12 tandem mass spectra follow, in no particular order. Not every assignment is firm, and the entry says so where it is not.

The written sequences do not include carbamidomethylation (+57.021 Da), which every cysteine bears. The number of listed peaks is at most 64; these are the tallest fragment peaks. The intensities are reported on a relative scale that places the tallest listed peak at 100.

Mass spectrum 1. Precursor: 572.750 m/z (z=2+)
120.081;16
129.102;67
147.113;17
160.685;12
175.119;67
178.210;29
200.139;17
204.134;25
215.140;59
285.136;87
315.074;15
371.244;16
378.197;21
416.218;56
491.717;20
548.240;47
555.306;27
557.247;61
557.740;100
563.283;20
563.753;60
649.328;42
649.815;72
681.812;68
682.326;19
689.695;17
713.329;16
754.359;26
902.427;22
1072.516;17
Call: unassigned

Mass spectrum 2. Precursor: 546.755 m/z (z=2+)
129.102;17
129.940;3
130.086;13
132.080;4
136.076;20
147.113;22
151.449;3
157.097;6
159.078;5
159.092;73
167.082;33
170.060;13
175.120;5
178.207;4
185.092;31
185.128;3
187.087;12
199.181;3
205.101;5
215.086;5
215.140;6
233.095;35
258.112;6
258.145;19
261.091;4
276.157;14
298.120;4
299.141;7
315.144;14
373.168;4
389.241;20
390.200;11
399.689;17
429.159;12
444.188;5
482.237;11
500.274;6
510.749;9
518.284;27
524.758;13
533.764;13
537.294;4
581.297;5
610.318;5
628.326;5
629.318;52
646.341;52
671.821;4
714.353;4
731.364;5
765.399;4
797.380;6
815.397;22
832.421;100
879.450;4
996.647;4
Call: EMWQELEK
Conf.: confident
Close rivals: none close
Explained intensity: 64%
Bond coverage: 7 of 7
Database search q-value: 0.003
Protein's organism: Trichoplusia ni
Interpreted peaks: 129.10 (y1-H2O), 130.09 (y1-NH3), 147.11 (y1), 159.09 (imm(W)), 233.10 (a2), 258.15 (y2-H2O), 261.09 (b2), 276.16 (y2), 315.14 (internal WQ), 389.24 (y3), 429.16 (b3-H2O), 444.19 (internal WQE), 482.24 (y7^2+), 500.27 (y4-H2O), 518.28 (y4), 628.33 (y5-H2O), 629.32 (y5-NH3), 646.34 (y5), 815.40 (y6-NH3), 832.42 (y6)

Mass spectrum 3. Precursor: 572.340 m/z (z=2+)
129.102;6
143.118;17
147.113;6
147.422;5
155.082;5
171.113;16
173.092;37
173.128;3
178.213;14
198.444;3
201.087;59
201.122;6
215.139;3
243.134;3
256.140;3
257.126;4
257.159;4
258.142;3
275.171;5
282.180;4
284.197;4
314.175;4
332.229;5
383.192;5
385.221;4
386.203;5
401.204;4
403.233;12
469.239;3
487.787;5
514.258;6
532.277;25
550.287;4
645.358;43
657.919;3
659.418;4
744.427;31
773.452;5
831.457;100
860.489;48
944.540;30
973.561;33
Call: GILSNVEVGKK
Conf.: probable
Close rivals: none close
Explained intensity: 24%
Bond coverage: 5 of 10
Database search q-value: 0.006
Protein's organism: Trichoplusia ni
Interpreted peaks: 129.10 (y1-H2O), 143.12 (a2), 147.11 (y1), 171.11 (b2), 284.20 (b3), 332.23 (y3), 773.45 (y7), 860.49 (y8), 973.56 (y9)

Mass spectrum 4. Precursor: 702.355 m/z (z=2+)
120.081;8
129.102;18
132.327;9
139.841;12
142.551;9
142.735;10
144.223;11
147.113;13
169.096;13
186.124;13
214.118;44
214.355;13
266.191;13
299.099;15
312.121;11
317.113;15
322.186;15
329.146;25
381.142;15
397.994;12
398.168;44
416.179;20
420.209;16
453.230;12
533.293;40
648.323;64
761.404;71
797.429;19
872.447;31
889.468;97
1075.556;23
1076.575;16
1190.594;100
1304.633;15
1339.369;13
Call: VNDDKKTETPEK
Conf.: likely
Close rivals: none close
Interpreted peaks: 129.10 (y1-H2O), 147.11 (y1), 186.12 (a2), 214.12 (b2), 312.12 (b3-NH3), 329.15 (b3), 1075.56 (y9), 1190.59 (y10), 1304.63 (y11)

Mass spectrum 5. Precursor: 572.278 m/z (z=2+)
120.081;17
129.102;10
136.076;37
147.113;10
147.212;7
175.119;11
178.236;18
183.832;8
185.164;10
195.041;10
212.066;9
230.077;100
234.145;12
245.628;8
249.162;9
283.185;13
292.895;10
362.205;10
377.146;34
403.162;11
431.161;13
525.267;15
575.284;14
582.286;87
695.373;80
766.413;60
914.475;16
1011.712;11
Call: not identified

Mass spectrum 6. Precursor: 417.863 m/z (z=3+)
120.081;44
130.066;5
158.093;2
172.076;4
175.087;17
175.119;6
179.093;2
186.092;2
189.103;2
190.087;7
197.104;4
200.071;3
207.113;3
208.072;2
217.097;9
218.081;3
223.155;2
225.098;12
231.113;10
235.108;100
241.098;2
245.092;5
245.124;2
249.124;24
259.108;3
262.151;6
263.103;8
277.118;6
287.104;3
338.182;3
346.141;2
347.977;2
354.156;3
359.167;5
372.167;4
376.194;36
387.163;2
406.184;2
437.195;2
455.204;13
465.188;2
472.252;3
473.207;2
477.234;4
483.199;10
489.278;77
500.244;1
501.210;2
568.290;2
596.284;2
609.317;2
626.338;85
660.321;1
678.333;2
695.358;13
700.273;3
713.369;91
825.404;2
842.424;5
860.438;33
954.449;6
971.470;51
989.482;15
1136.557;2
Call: DFEFSHLNSR
Conf.: confident
Close rivals: none close
Explained intensity: 83%
Bond coverage: 9 of 9
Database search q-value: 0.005
Protein's organism: Trichoplusia ni
Interpreted peaks: 120.08 (imm(F)), 158.09 (y1-NH3), 175.12 (y1), 197.10 (internal SH-CO), 225.10 (internal SH), 235.11 (a2), 245.09 (b2-H2O), 245.12 (y2-NH3), 249.12 (internal FE-CO), 259.11 (internal FE-H2O), 262.15 (y2), 263.10 (b2), 277.12 (internal FE), 338.18 (internal SHL), 354.16 (internal FSH-H2O), 359.17 (y3-NH3), 372.17 (internal FSH), 376.19 (y3), 472.25 (y4-NH3), 489.28 (y4), 501.21 (internal EFSH), 626.34 (y5), 695.36 (y6-H2O), 713.37 (y6), 842.42 (y7-H2O), 860.44 (y7), 971.47 (y8-H2O), 989.48 (y8), 1136.56 (y9)

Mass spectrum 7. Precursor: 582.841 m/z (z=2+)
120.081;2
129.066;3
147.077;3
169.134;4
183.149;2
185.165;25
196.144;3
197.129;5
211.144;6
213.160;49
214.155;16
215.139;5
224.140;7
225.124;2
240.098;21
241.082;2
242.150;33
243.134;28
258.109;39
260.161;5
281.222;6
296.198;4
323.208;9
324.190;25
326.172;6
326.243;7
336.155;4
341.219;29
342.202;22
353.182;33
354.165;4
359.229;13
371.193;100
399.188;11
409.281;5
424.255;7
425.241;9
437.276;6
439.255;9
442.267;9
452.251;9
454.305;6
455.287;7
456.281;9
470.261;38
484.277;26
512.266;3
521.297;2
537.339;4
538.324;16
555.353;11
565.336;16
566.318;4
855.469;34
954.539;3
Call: no peptide assigned

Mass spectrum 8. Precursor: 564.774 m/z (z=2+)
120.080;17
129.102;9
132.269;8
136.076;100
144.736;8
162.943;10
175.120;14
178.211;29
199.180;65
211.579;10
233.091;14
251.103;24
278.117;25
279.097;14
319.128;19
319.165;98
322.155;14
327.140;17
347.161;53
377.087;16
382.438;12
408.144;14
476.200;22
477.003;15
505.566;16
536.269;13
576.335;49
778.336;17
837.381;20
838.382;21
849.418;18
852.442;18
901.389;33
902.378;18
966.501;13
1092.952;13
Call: unassigned

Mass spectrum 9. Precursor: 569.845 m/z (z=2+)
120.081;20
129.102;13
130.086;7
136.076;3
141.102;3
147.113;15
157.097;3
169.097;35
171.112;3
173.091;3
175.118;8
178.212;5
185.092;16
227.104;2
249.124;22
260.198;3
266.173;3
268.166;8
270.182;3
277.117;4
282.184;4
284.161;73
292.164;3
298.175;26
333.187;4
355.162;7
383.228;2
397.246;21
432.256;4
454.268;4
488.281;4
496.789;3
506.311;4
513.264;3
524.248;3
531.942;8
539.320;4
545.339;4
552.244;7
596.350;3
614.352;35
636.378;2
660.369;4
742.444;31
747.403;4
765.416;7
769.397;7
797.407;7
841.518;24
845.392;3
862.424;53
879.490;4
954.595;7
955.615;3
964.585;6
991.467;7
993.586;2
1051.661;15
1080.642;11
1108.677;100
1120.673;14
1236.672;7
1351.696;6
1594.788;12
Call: [+42.0106]-AAVIKWRPR
Conf.: possible
Close rivals: none close
Interpreted peaks: 157.10 (a2), 175.12 (y1), 185.09 (b2), 284.16 (b3), 397.25 (b4), 614.35 (y4), 742.44 (y5), 954.60 (y7), 964.59 (b8)

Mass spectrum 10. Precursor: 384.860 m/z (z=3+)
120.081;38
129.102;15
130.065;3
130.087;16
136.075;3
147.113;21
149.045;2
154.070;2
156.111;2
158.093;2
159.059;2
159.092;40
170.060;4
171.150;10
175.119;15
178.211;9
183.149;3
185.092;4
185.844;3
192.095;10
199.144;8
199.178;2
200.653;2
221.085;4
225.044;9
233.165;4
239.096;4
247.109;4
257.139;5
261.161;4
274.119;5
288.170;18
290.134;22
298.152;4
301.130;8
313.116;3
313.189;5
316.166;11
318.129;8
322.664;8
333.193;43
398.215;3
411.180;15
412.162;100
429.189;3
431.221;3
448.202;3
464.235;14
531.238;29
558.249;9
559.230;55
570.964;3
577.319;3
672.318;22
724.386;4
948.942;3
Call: QYHFLMWK
Conf.: confident
Close rivals: none close
Explained intensity: 71%
Bond coverage: 5 of 7
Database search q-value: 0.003
Interpreted peaks: 120.08 (imm(F)), 129.10 (y1-H2O), 130.09 (y1-NH3), 136.08 (imm(Y)), 147.11 (y1), 159.09 (imm(W)), 233.17 (internal FL-CO), 261.16 (internal FL), 274.12 (b2-H2O), 290.13 (internal MW-CO), 301.13 (internal YH), 316.17 (y2-NH3), 318.13 (internal MW), 333.19 (y2), 411.18 (b3-H2O), 412.16 (b3-NH3), 429.19 (b3), 448.20 (internal YHF), 464.24 (y3), 558.25 (b4-H2O), 559.23 (b4-NH3), 577.32 (y4), 672.32 (b5-NH3), 724.39 (y5)

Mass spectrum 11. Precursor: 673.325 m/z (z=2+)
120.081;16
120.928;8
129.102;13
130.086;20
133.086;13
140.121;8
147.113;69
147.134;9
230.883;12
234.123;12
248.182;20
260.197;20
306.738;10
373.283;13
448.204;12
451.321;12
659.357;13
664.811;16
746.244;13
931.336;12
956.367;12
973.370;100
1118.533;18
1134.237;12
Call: [-17.0265]-QDQEKCSNLIK
Conf.: possible
Close rivals: none close
Interpreted peaks: 129.10 (y1-H2O), 130.09 (y1-NH3), 147.11 (y1), 260.20 (y2), 373.28 (y3), 664.81 (prec-NH3^2+), 973.37 (b8)

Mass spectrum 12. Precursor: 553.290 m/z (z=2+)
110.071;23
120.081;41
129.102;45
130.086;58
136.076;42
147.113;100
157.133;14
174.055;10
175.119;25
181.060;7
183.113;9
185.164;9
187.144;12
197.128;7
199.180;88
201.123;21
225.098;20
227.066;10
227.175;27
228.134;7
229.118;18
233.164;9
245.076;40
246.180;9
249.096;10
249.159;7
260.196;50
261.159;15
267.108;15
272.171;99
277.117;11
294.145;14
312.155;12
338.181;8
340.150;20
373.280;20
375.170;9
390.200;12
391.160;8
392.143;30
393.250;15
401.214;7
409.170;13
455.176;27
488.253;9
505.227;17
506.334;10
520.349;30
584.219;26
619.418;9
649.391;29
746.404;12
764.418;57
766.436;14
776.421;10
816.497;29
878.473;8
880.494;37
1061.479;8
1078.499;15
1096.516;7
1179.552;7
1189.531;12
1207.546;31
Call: unidentified

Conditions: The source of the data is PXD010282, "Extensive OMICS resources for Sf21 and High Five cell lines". Species in the dataset: Spodoptera frugiperda and Trichoplusia ni. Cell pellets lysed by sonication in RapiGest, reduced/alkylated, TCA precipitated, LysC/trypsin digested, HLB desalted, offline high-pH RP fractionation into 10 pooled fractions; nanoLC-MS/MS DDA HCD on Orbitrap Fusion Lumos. The proteins were cleaved with trypsin. Fragment peaks have been charge-reduced to 1+ wherever their charge could be determined.